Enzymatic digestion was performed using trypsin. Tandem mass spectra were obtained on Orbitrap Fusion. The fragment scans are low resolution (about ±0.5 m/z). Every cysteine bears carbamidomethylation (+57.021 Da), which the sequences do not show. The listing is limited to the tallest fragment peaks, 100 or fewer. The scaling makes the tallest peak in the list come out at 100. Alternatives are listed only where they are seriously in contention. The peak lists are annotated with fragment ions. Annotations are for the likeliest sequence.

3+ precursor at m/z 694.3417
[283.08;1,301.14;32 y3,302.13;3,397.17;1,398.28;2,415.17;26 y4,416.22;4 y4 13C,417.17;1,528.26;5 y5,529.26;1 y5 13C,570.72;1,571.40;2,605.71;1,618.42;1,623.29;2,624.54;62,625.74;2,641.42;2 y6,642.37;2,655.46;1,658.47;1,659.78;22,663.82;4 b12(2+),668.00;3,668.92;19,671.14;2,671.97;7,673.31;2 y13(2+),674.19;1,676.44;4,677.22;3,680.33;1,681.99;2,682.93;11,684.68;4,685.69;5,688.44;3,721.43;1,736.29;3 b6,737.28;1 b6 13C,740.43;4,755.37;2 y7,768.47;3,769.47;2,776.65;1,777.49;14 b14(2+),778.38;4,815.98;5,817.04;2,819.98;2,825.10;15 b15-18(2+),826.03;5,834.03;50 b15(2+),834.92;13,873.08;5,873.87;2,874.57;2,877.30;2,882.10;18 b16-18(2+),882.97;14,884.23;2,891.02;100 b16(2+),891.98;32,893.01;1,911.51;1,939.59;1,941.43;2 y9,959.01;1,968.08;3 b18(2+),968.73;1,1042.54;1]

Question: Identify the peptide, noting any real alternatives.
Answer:
1) HNNWALSTDTGENLLNPGK (0.99)

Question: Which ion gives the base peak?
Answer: Ion: b16(2+). m/z: 891.02. Corresponds to the first 16 residues (HNNWALSTDTGENLLN), charge 2+.

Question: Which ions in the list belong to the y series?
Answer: y3, y4, y5, y6, y7, y9 and y13.